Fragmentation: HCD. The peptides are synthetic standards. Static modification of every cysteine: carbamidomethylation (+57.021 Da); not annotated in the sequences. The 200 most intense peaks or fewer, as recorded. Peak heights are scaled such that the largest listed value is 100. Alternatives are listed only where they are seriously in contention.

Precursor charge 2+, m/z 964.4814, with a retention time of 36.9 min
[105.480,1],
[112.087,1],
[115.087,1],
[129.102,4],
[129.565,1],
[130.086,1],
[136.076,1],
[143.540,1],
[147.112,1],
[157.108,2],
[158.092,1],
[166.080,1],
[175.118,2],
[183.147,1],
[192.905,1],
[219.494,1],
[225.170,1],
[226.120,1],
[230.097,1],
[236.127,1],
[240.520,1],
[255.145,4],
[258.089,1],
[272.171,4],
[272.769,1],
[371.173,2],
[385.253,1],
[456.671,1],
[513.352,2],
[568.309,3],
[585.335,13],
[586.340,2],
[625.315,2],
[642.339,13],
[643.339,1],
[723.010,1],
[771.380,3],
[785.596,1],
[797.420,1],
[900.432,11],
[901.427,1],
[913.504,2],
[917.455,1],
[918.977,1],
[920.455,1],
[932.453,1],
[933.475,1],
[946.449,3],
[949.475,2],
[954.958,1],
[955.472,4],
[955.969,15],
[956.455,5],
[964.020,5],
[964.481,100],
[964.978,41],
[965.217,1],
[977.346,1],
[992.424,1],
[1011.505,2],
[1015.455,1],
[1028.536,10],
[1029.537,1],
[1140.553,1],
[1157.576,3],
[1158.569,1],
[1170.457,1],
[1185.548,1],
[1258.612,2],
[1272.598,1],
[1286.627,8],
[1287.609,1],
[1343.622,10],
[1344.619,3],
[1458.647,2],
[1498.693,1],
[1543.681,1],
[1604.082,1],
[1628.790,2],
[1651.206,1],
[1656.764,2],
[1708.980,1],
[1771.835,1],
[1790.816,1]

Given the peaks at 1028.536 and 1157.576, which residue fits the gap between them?
A difference of 129.040 is observed; it matches glutamate (E), residue mass 129.043.

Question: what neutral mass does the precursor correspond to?
The calculation (m/z − 1.00728) × 2 returns 1926.948 Da.

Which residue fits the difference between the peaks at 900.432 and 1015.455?
The gap comes to 115.023. The residue that fits is aspartate (D), residue mass 115.027.

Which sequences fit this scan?
RLSLDASAVDEEPCLPR (very strong)

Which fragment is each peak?
| m/z | ion |
|---|---|
| 112.087 | immonium R-NH3 |
| 157.108 | y1-H2O |
| 158.092 | y1-NH3 |
| 175.118 | y1 |
| 230.097 | PC-CO internal |
| 255.145 | y2-NH3 |
| 258.089 | PC internal |
| 272.171 | y2 |
| 371.173 | PCL internal |
| 385.253 | y3 |
| 568.309 | b5-NH3 |
| 585.335 | b5 |
| 586.340 | b5+i |
| 625.315 | y5-NH3 |
| 642.339 | y5 |
| 643.339 | y5+i |
| 771.380 | y6 |
| 797.420 | b8-NH3 |
| 900.432 | y7 |
| 913.504 | b9 |
| 955.472 | precursor-H2O^2 |
| 955.969 | precursor-NH3^2 |
| 964.481 | precursor^2 |
| 964.978 | precursor^2+i |
| 1011.505 | b10-NH3 |
| 1015.455 | y8 |
| 1028.536 | b10 |
| 1029.537 | b10+i |
| 1140.553 | b11-NH3 |
| 1157.576 | b11 |
| 1158.569 | b11+i |
| 1185.548 | y10 |
| 1272.598 | y11 |
| 1286.627 | b12 |
| 1343.622 | y12 |
| 1344.619 | y12+i |
| 1458.647 | y13 |
| 1543.681 | b14 |
| 1628.790 | a15 |
| 1656.764 | b15 |
| 1771.835 | y16 |